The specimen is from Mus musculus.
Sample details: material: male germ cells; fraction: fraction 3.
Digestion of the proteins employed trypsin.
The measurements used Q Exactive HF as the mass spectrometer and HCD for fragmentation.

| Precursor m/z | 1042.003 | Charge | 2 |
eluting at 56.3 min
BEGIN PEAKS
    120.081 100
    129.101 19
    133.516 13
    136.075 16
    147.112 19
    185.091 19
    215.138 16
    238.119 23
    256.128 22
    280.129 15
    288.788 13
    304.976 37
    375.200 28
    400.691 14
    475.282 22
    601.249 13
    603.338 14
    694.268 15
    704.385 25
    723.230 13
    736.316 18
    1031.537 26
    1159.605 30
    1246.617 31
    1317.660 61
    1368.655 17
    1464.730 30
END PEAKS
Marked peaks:
- immonium F, 120.081
- y13, 1317.660
- y12, 1246.617
- y11, 1159.605
- y14, 1464.730
- y9, 1031.537
- y6, 704.385
- internal-PSA, 256.128
- y4, 475.282
- y1-18, 129.101
- internal-PS, 185.091
- y1, 147.112
- y5, 603.338
- b6-18, 601.249
Putative IDs:
#1 DTFPSAFASGAAQQTQTQVK (prob. 90%)
Modified residues: none; Calculated mass: 2082.0018 Da; Share of listed intensity explained: 64%; Backbone bonds with an ion: 9 of 19; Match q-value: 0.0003; Residues the ladder does not order: D1-A6, G10-A11, A12-Q14, T17-V19